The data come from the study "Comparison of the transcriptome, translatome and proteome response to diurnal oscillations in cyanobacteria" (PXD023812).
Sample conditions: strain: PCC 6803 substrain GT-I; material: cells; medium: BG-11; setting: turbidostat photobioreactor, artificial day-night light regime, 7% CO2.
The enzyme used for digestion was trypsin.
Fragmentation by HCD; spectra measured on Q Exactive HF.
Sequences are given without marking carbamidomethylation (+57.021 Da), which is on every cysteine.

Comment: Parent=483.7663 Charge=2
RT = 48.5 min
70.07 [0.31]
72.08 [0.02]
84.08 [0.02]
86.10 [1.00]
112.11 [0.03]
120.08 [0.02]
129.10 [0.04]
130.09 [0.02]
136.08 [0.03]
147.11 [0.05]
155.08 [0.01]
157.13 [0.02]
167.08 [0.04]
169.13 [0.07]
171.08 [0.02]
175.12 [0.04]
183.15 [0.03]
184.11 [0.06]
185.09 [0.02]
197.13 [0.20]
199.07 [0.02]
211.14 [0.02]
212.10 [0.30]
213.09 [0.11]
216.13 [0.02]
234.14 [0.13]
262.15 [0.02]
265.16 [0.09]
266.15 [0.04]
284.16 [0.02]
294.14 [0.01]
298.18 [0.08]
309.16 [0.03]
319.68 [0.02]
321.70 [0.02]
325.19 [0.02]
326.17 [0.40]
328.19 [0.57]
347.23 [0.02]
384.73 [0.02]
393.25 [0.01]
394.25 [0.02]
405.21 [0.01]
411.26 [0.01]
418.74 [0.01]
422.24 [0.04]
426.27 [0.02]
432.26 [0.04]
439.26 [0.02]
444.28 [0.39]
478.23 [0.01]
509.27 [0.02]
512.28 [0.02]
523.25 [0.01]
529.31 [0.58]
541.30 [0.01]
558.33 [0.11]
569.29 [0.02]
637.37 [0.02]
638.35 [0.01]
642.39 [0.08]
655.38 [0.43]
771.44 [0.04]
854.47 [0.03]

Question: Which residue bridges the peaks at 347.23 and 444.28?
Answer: The peaks are 97.05 apart, matching proline (P) with residue mass 97.05.

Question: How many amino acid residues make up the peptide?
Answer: Number of residues: 9.

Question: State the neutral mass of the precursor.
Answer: The m/z less the proton mass (1.00728), all multiplied by 2, is 965.518 Da.

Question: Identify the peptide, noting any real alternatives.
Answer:
  (pyro)-QSLPNPLSK | secure

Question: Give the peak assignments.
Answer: Imm-L/I 86.10, y6(2+) 328.19, y6 655.38, y4 444.28, Imm-P 70.07, int(PN) 212.10, y2 234.14, y5 558.33, int(SLP) 298.18, int(PN-CO) 184.11, y1 147.11, int(LPNP) 422.24, y1-H2O 129.10, int(LP-CO) 183.15, int(PNP) 309.16, int(LPN) 325.19, y7(2+) 384.73, int(PNPLS) 509.27, y4-H2O 426.27, y1-NH3 130.09, b2 199.07, a3 284.16, y2-H2O 216.13, y3 347.23, Imm-K-NH3 84.08, y6-NH3(2+) 319.68, int(LP) 211.14, a2 171.08, y6-H2O 637.37, b3-H2O 294.14, y6-NH3 638.35, b5 523.25, y5-NH3 541.30

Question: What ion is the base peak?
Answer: Identity of m/z 86.10: Imm-L/I - the immonium ion of leucine or isoleucine.